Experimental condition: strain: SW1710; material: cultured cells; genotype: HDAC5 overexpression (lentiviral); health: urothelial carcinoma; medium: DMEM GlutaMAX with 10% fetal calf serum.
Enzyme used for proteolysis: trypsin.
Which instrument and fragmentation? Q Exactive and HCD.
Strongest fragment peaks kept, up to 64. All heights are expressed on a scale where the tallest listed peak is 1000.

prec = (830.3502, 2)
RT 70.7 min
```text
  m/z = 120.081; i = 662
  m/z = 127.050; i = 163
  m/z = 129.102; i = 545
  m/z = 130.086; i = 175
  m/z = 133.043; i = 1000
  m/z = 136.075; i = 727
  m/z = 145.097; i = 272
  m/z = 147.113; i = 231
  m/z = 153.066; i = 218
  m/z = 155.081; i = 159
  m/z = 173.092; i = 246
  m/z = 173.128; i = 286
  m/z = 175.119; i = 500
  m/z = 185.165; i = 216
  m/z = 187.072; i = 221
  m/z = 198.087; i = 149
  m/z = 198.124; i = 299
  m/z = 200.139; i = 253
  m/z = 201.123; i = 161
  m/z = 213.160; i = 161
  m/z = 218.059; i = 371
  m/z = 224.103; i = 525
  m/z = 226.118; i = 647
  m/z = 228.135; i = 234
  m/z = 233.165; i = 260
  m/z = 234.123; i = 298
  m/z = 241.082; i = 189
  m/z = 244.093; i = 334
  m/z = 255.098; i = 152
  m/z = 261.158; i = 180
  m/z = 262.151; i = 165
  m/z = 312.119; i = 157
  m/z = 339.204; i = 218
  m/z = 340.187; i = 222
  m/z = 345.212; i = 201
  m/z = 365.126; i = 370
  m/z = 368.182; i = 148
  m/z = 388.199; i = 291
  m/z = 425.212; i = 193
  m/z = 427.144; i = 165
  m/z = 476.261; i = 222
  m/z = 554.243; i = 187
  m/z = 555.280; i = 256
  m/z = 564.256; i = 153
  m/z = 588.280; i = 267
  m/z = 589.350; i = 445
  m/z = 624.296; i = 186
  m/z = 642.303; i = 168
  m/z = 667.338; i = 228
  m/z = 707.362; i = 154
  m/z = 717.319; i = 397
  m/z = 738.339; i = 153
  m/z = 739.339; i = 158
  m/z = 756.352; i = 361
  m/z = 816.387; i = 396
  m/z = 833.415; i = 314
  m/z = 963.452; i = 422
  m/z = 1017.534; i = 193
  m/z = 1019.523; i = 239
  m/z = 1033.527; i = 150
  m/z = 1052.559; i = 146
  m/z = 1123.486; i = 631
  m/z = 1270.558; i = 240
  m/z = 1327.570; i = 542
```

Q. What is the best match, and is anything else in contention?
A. TAC[Carbamidomethyl]GFC[Carbamidomethyl]FVEYYSR
Assignment confidence: almost certain, 99%

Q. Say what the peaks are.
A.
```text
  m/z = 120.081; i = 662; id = F immonium
  m/z = 127.050; i = 163; id = ?
  m/z = 129.102; i = 545; id = ?
  m/z = 130.086; i = 175; id = ?
  m/z = 133.043; i = 1000; id = C(cam) immonium
  m/z = 136.075; i = 727; id = Y immonium
  m/z = 145.097; i = 272; id = a2
  m/z = 147.113; i = 231; id = ?
  m/z = 153.066; i = 218; id = ?
  m/z = 155.081; i = 159; id = b2-H2O
  m/z = 173.092; i = 246; id = b2
  m/z = 173.128; i = 286; id = ?
  m/z = 175.119; i = 500; id = y1
  m/z = 185.165; i = 216; id = ?
  m/z = 187.072; i = 221; id = ?
  m/z = 198.087; i = 149; id = ?
  m/z = 198.124; i = 299; id = ?
  m/z = 200.139; i = 253; id = ?
  m/z = 201.123; i = 161; id = ?
  m/z = 213.160; i = 161; id = ?
  m/z = 218.059; i = 371; id = ?
  m/z = 224.103; i = 525; id = ?
  m/z = 226.118; i = 647; id = ?
  m/z = 228.135; i = 234; id = ?
  m/z = 233.165; i = 260; id = ?
  m/z = 234.123; i = 298; id = ?
  m/z = 241.082; i = 189; id = ?
  m/z = 244.093; i = 334; id = ?
  m/z = 255.098; i = 152; id = ?
  m/z = 261.158; i = 180; id = ?
  m/z = 262.151; i = 165; id = y2
  m/z = 312.119; i = 157; id = ?
  m/z = 339.204; i = 218; id = ?
  m/z = 340.187; i = 222; id = ?
  m/z = 345.212; i = 201; id = ?
  m/z = 365.126; i = 370; id = int. C[Carbamidomethyl]GF
  m/z = 368.182; i = 148; id = ?
  m/z = 388.199; i = 291; id = ?
  m/z = 425.212; i = 193; id = y3
  m/z = 427.144; i = 165; id = ?
  m/z = 476.261; i = 222; id = ?
  m/z = 554.243; i = 187; id = int. FC[Carbamidomethyl]FV
  m/z = 555.280; i = 256; id = ?
  m/z = 564.256; i = 153; id = ?
  m/z = 588.280; i = 267; id = y4
  m/z = 589.350; i = 445; id = ?
  m/z = 624.296; i = 186; id = ?
  m/z = 642.303; i = 168; id = ?
  m/z = 667.338; i = 228; id = ?
  m/z = 707.362; i = 154; id = ?
  m/z = 717.319; i = 397; id = y5
  m/z = 738.339; i = 153; id = ?
  m/z = 739.339; i = 158; id = ?
  m/z = 756.352; i = 361; id = ?
  m/z = 816.387; i = 396; id = y6
  m/z = 833.415; i = 314; id = ?
  m/z = 963.452; i = 422; id = y7
  m/z = 1017.534; i = 193; id = ?
  m/z = 1019.523; i = 239; id = ?
  m/z = 1033.527; i = 150; id = ?
  m/z = 1052.559; i = 146; id = ?
  m/z = 1123.486; i = 631; id = y8
  m/z = 1270.558; i = 240; id = y9
  m/z = 1327.570; i = 542; id = y10
```

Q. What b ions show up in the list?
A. b2.

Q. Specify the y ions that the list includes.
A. y1, y2, y3, y4, y5, y6, y7, y8, y9 and y10.

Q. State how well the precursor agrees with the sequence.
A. That is an error of +0.1 ppm, since the calculated m/z is 830.3502.

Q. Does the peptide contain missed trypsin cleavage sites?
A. None.